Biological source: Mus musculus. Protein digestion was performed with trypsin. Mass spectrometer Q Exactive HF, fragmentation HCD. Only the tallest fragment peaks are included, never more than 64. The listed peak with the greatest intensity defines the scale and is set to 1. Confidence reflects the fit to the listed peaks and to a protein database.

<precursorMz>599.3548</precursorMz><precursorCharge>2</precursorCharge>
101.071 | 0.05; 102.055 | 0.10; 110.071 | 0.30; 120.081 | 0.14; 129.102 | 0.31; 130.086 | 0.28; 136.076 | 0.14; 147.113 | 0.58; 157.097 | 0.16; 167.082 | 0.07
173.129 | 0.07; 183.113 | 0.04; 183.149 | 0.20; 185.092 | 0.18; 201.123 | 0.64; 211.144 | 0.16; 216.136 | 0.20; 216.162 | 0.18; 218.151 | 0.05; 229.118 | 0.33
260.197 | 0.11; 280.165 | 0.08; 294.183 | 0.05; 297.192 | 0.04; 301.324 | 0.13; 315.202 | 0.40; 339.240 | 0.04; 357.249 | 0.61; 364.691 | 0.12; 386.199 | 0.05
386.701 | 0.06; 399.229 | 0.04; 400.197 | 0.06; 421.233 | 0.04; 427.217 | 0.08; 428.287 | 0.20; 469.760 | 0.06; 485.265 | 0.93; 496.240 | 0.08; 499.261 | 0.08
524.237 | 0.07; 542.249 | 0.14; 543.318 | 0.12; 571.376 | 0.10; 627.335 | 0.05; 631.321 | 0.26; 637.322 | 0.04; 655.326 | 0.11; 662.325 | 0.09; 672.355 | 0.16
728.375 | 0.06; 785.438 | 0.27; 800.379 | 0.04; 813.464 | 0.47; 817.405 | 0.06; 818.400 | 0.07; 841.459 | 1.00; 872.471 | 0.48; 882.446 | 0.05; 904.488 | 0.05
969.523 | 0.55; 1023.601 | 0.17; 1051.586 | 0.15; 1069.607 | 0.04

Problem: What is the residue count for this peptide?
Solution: Residues: 10.

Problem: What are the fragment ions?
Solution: y1 = 147.113, y2 = 260.197, y3 = 357.249, b5 = 631.321, b6 = 728.375, b6 2+ = 364.691, b7 = 841.459, b7 2+ = 421.233, b8 2+ = 469.760, b9 = 1051.586, y1-H2O = 129.102, y1-NH3 = 130.086, y3-H2O = 339.240, a7 = 813.464, a9 = 1023.601, imm E = 102.055

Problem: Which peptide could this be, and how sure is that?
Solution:
* LRETMPLPLK | 0.99

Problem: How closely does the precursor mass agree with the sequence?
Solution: m/z (calc) = 599.3548; error = -0.1 ppm.

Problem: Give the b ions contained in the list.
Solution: b5, b6, b7, b8 and b9.

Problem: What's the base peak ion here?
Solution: The m/z 841.459 peak is b7, meaning the first 7 residues (LRETMPL), charge 1+.

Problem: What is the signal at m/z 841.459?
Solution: m/z 841.459 is labelled b7, which refers to the first 7 residues (LRETMPL), charge 1+.